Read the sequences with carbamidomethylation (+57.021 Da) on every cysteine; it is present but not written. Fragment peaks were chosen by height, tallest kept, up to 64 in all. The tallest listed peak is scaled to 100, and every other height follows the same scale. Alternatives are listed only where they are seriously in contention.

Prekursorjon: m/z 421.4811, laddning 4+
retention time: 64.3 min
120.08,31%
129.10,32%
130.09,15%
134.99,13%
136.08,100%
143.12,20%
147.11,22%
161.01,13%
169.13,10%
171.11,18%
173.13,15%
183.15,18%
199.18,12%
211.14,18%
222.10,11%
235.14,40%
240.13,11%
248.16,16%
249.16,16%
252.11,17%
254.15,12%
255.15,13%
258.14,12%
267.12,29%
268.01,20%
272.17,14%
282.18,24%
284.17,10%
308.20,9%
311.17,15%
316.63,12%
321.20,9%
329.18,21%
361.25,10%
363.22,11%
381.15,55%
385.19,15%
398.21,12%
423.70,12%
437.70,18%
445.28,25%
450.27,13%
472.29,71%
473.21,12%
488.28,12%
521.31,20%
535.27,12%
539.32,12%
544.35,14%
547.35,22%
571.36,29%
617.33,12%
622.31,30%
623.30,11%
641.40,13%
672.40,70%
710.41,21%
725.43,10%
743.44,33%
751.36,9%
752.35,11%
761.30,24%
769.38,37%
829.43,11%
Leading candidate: EKPLALYVFSHNHK (99%)
Modifications: none | Chemical formula: C79H119N21O20 | Calculated mass: 1681.8940 Da | Intensity explained: 33% | Precursor neutral mass: 1681.895 Da | Order not shown by the fragments: E1-K2, P3-A5, L6-V8
Matched peaks:
120.08,31% imm. F
129.10,32% y1-H2O
130.09,15% y1-NH3
134.99,13% ?
136.08,100% imm. Y
143.12,20% ?
147.11,22% y1
161.01,13% ?
169.13,10% ?
171.11,18% ?
173.13,15% ?
183.15,18% ?
199.18,12% ?
211.14,18% ?
222.10,11% ?
235.14,40% ?
240.13,11% b2-H2O
248.16,16% ?
249.16,16% ?
252.11,17% ?
254.15,12% ?
255.15,13% ?
258.14,12% b2
267.12,29% ?
268.01,20% ?
272.17,14% ?
282.18,24% int(PLA)
284.17,10% y2
308.20,9% ?
311.17,15% ?
316.63,12% ?
321.20,9% ?
329.18,21% ?
361.25,10% ?
363.22,11% ?
381.15,55% ?
385.19,15% y6++
398.21,12% y3
423.70,12% ?
437.70,18% ?
445.28,25% ?
450.27,13% b4-H2O
472.29,71% ?
473.21,12% ?
488.28,12% ?
521.31,20% b5-H2O
535.27,12% y4
539.32,12% b5
544.35,14% ?
547.35,22% ?
571.36,29% ?
617.33,12% ?
622.31,30% y5
623.30,11% ?
641.40,13% ?
672.40,70% ?
710.41,21% ?
725.43,10% ?
743.44,33% ?
751.36,9% y6-H2O
752.35,11% y6-NH3
761.30,24% ?
769.38,37% y6
829.43,11% ?
Looks chimeric with: VATVSLPR, 2+, precursor 421.76. Ions: 171.11 (b2); 272.17 (y2); 472.29 (y4); 571.36 (y5); 672.40 (y6); 743.44 (y7)

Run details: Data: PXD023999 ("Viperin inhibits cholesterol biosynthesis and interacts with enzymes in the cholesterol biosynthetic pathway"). Organism of origin: Homo sapiens. Experimental condition: strain: HEK293T; material: cells; genotype: 3x-FLAG-viperin overexpression; treatment: anti-FLAG pull-down; extract: anti-FLAG immunoprecipitation. The proteins were cleaved with trypsin. MS/MS on Orbitrap Fusion, fragmentation by HCD.